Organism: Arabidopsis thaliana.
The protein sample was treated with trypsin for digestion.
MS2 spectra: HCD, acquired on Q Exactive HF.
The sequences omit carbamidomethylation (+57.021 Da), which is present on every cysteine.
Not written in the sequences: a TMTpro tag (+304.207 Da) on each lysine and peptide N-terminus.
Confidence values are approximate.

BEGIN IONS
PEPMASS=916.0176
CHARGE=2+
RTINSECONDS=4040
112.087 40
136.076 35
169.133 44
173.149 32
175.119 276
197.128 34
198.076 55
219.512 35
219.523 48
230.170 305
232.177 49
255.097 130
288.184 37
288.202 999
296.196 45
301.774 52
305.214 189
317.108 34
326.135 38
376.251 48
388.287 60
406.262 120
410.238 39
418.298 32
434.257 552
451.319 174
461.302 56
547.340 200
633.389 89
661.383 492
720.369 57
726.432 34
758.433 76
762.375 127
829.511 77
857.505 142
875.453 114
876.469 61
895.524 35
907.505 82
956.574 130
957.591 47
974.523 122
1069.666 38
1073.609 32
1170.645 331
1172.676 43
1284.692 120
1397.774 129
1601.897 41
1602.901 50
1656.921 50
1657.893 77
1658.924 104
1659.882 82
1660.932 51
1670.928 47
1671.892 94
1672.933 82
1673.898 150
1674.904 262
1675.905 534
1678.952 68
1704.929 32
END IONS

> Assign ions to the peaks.
175.119 y1 +R | 288.202 y2 +L | 762.375 y7 | 875.453 y8 +L | 974.523 y9 +V | 1170.645 y11 +PV | 1284.692 y12 +N | 1397.774 y13 +L | 434.257 b1 +E | 547.340 b2 +L | 661.383 b3 +N | 758.433 b4 +P | 857.505 b5 +V | 956.574 b6 +V | 1069.666 b7 +L | 1656.921 b13 | 406.262 a1 | 633.389 a3 | 829.511 a5 | 907.505 p-NH3++ | 169.133 internal-PV-CO | 197.128 internal-PV | 296.196 internal-PVV | 317.108 internal-SND | 410.238 internal-NPVV | 112.087 imm R-NH3 | 305.214 tag ion

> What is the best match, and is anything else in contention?
ELNPVVLGTSNDLR
Certainty: 0.99